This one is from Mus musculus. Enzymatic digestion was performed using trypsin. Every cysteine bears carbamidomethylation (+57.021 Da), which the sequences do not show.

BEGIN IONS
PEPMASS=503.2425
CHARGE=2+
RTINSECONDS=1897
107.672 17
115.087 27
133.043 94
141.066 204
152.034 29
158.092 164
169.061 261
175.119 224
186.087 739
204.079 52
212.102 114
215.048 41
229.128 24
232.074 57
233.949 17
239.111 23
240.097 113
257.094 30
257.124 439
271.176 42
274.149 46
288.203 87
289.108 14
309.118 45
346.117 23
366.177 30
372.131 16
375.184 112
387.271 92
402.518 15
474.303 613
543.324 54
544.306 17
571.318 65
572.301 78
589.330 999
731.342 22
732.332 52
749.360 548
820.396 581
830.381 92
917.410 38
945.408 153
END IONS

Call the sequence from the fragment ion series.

Precursor m/z = 503.2425, charge = 2+, neutral mass = 1004.470 Da.

y ladder, starting at 19.018 for water plus a proton, read from the C-terminus:
y1 175.119: +156.101 = R
y2 288.203: +113.084 = L/I
y3 387.271: +99.068 = V
y4 474.303: +87.032 = S
y5 589.330: +115.027 = possibly D
y6 749.360: +160.030 = C(+57.02)
y7 820.396: +71.036 = A
The whole peptide (MH+) lies 185.08 above the last y ion, matching perhaps A + N, or G + Q (order unknown)

b ladder, starting at 1.007 for a proton, read from the N-terminus:
b2 186.087: +185.080 = perhaps A + N, or G + Q (order unknown)
b3 257.124: +71.037 = A

So far the sequence reads <185.080>AC<115.027>SVLR, with masses in place of the unread parts. L stands for leucine or isoleucine, which have the same mass.

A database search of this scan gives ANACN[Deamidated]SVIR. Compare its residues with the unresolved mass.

The gap of 185.080 is AN, calculated 185.080.
The gap of 115.027 is N[Deamidated], calculated 115.027.
The peptide's calculated mass is 1004.471 Da.

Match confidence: 99%
Assigned peaks:
- imm(C(cam)), 133.04
- a2, 158.09
- b2-NH3, 169.06
- y1, 175.12
- b2, 186.09
- int AC-CO, 204.08
- a3, 229.13
- int AC, 232.07
- b3-H2O, 239.11
- b3-NH3, 240.10
- b3, 257.12
- y2-NH3, 271.18
- y2, 288.20
- int NAC, 346.12
- y6-H2O 2+, 366.18
- y6 2+, 375.18
- y3, 387.27
- y4, 474.30
- y5-H2O, 571.32
- y5-NH3, 572.30
- y5, 589.33
- y6-NH3, 732.33
- y6, 749.36
- y7, 820.40
- y8-NH3, 917.41